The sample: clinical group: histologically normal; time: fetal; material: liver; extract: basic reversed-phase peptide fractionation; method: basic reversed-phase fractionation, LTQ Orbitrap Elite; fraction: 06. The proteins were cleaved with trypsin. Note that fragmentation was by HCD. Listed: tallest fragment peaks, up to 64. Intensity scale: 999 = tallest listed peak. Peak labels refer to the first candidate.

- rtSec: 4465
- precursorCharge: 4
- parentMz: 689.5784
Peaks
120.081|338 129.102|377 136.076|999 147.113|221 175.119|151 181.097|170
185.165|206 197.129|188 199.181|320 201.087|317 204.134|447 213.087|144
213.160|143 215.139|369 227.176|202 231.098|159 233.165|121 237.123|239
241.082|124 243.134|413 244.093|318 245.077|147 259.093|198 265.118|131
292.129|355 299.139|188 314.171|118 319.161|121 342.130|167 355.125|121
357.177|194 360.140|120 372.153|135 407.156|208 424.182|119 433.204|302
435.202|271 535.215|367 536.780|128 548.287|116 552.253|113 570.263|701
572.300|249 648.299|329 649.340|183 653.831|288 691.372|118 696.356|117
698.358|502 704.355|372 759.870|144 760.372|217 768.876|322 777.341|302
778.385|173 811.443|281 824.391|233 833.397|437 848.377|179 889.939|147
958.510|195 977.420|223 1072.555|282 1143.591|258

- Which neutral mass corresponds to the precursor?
  Evaluating 4 × (m/z − 1.00728) gives 2754.284 Da.

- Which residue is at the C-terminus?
  Lysine, K.

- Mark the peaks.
  147.113 is y1; 204.134 is y2; 319.161 is y3; 433.204 is y4; 570.263 is y5; 698.358 is y6; 811.443 is y7; 958.510 is y8; 1072.555 is y9; 536.780 is y9^2; 1143.591 is y10; 572.300 is y10^2; 653.831 is y11^2; 704.355 is y12^2; 768.876 is y13^2; 833.397 is y14^2; 889.939 is y15^2; 292.129 is b2; 407.156 is b3; 535.215 is b4; 648.299 is b5; 777.341 is b6; 848.377 is b7; 977.420 is b8; 129.102 is y1-H2O; 552.253 is y5-H2O; 759.870 is y13-H2O^2; 824.391 is y14-H2O^2; 201.087 is int. EA; 213.087 is int. ET-H2O; 215.139 is int. LE-CO; 231.098 is int. ET; 237.123 is int. TY-CO; 241.082 is int. EE-H2O; 243.134 is int. LE; 244.093 is int. QD; 259.093 is int. EE; 265.118 is int. TY; 314.171 is int. LEA; 342.130 is int. EET-H2O; 357.177 is int. DQL; 360.140 is int. EET; 372.153 is int. QDQ; 120.081 is imm F; 136.076 is imm Y; 760.372 is y13-H2O^2 isotope

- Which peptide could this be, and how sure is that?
  YQDQLEAEIEETYANFIKHNDGK
ID confidence: very high, 99%